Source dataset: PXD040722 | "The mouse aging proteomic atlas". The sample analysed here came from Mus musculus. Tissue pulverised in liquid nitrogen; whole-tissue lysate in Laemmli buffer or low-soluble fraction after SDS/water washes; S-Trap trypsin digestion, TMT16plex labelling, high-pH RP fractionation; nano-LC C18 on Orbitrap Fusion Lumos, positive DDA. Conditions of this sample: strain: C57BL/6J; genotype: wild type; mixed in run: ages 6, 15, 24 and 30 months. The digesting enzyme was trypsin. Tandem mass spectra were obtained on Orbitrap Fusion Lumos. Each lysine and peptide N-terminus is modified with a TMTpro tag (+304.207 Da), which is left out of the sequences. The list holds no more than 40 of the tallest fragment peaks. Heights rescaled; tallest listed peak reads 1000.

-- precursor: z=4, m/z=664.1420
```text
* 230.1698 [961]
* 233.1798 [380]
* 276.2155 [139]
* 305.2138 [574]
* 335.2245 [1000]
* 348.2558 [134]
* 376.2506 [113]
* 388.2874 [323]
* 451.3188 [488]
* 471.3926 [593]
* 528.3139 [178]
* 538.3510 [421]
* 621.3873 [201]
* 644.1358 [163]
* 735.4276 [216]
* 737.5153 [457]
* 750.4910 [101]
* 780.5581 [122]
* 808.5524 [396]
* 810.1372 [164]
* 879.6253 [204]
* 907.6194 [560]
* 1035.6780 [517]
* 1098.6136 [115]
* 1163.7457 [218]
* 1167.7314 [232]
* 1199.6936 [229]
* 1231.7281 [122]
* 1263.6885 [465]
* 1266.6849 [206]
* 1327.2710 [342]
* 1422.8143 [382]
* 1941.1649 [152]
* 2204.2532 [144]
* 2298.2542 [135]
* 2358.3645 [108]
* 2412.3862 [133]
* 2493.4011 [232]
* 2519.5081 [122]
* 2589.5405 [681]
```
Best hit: KAVQQSGDKNM[+15.9949]SK
Conf.: 99%
Mods: oxidation on M11; Formula: C89[13C]28H201N23[15N]8O34S; Theoretical neutral mass: 2652.5375 Da; Intensity explained: 44%; Bond coverage: 8 of 12; Protein: UPF0729 protein C18orf32 homolog (Q91WE4); Protein positions: 35-47; Measured neutral mass: 2652.539 Da
Peak assignments:
* 451.3188 = y1
* 538.3510 = y2
* 1231.7281 = y5
* 737.5153 = b1
* 808.5524 = b2
* 907.6194 = b3
* 1035.6780 = b4
* 1163.7457 = b5
* 1422.8143 = b8
* 621.3873 = y3-CH4SO
* 735.4276 = y4-CH4SO
* 1167.7314 = y5-CH4SO
* 780.5581 = a2
* 879.6253 = a3
* 1327.2710 = prec²⁺
* 305.2138 = whole tag